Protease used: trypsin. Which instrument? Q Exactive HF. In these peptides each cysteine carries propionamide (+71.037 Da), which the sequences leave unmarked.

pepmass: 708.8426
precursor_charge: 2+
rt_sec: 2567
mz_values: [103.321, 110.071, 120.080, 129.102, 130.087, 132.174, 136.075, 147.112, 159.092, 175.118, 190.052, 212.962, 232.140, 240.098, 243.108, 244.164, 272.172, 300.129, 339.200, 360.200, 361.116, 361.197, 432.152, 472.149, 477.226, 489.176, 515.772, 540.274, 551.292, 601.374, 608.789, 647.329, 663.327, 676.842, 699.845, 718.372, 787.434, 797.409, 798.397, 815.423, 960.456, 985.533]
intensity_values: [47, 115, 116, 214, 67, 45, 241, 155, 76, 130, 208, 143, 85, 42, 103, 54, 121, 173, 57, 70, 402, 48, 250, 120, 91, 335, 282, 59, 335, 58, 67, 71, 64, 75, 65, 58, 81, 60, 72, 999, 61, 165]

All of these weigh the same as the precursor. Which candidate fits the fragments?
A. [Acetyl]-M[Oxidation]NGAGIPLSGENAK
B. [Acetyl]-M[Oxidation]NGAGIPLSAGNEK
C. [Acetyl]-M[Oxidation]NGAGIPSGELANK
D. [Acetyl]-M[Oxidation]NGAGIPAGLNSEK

Choice D ([Acetyl]-M[Oxidation]NGAGIPAGLNSEK). Matching the b and y ions to the spectrum gives 8 for A, 8 for B, 8 for C and 10 for D.

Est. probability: 99%
What each peak is:
- y1-18, 129.102
- y1-17, 130.087
- y1, 147.112
- b1, 190.052
- b2-64, 240.098
- internal-NGA, 243.108
- internal-NGAG, 300.129
- internal-AGIP, 339.200
- b3, 361.116
- b4, 432.152
- b5-17, 472.149
- y4, 477.226
- b5, 489.176
- internal-PAGLNS, 540.274
- y6, 647.329
- prec-64^2+, 676.842
- prec-18^2+, 699.845
- y7, 718.372
- y8-18, 797.409
- y8-17, 798.397
- y8, 815.423
- y10, 985.533